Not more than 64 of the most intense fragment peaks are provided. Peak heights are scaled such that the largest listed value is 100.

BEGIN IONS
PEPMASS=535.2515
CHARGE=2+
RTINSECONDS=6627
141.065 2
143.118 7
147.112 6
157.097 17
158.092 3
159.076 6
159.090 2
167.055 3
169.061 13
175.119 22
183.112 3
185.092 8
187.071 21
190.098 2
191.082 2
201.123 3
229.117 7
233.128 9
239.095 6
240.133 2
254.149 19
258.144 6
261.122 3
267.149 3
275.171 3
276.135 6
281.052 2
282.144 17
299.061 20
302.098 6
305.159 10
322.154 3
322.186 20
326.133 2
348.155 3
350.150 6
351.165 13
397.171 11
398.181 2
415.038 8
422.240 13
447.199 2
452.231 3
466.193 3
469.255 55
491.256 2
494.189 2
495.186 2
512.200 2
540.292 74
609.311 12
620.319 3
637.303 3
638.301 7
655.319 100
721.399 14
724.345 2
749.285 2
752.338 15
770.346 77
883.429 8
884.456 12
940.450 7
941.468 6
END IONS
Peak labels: {"y1-NH3": 158.092, "a2": 159.076, "b2-H2O": 169.061, "y1": 175.119, "b2": 187.071, "int LD-CO": 201.123, "int LD": 229.117, "b3-H2O": 282.144, "int DN(deam)A": 302.098, "y2-NH3": 305.159, "y2": 322.186, "b4-H2O": 397.171, "y3-NH3": 452.231, "y3": 469.255, "b5-H2O": 512.200, "y4": 540.292, "y5": 655.319, "y6-H2O": 752.338, "y6": 770.346, "y7": 883.429, "y8": 940.450}
Shortlist:
  EGLDN(deam)AFFR (high, 99%)
Elemental formula: C48H68N12O16; Calculated monoisotopic mass: 1068.4876 Da; Mass error: +0.8 ppm; Share of listed intensity explained: 65%

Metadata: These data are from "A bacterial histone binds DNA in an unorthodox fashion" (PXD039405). Sample details: organism: Bdellovibrio bacteriovorus; material: cells; extract: whole cell extract; method: Q Exactive, HCD, 120 min gradient. The proteins underwent trypsin digestion. MS2 fragmentation method: HCD.